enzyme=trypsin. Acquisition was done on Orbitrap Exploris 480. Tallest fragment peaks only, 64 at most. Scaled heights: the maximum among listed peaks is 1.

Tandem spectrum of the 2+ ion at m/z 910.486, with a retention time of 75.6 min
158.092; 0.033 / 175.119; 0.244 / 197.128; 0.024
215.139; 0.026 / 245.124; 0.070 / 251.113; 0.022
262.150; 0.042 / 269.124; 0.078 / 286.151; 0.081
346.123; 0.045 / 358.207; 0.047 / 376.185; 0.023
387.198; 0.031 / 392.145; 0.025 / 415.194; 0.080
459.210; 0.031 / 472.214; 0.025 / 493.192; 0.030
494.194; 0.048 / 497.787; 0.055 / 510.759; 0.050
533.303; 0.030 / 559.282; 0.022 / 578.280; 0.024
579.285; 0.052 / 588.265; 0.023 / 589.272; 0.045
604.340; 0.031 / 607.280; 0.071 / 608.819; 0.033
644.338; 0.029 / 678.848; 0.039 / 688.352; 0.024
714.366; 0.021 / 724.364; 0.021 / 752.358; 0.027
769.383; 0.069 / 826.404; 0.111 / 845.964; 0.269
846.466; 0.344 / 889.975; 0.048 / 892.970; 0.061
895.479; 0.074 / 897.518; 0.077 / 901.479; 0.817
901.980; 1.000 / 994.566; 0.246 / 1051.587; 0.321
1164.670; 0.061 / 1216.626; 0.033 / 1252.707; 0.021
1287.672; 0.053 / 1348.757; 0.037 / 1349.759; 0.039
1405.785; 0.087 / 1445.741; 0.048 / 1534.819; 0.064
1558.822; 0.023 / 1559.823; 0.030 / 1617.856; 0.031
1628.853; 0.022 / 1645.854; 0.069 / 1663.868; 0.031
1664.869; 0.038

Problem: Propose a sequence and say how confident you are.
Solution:
#1 EREGPSLGPPPVASALSR: very high

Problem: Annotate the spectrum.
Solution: 158.092 is y1-NH3; 175.119 is y1; 197.128 is internal-PV; 245.124 is y2-NH3; 262.150 is y2; 269.124 is b2-NH3; 286.151 is b2; 358.207 is y3-NH3; 387.198 is a3; 415.194 is b3; 472.214 is b4; 497.787 is y10^2; 510.759 is b10^2; 533.303 is y5; 559.282 is b11^2; 604.340 is y6; 608.819 is b12^2; 644.338 is b13^2; 678.848 is b14-H2O^2; 714.366 is b15-H2O^2; 752.358 is b7-NH3; 769.383 is b7; 826.404 is b8; 845.964 is y17^2; 846.466 is y17^2 isotope; 897.518 is y9; 901.479 is parent-H2O^2; 901.980 is parent-NH3^2; 994.566 is y10; 1051.587 is y11; 1164.670 is y12; 1216.626 is b12; 1287.672 is b13; 1348.757 is y14; 1349.759 is y14 isotope; 1405.785 is y15; 1445.741 is b15; 1534.819 is y16; 1558.822 is b16; 1559.823 is b16 isotope; 1617.856 is a17; 1645.854 is b17

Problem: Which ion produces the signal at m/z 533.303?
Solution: Ion: y5. m/z: 533.303. Corresponds to the last 5 residues (SALSR), charge 1+.

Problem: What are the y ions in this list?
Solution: y1, y2, y5, y6, y9, y10, y11, y12, y14, y15, y16 and y17.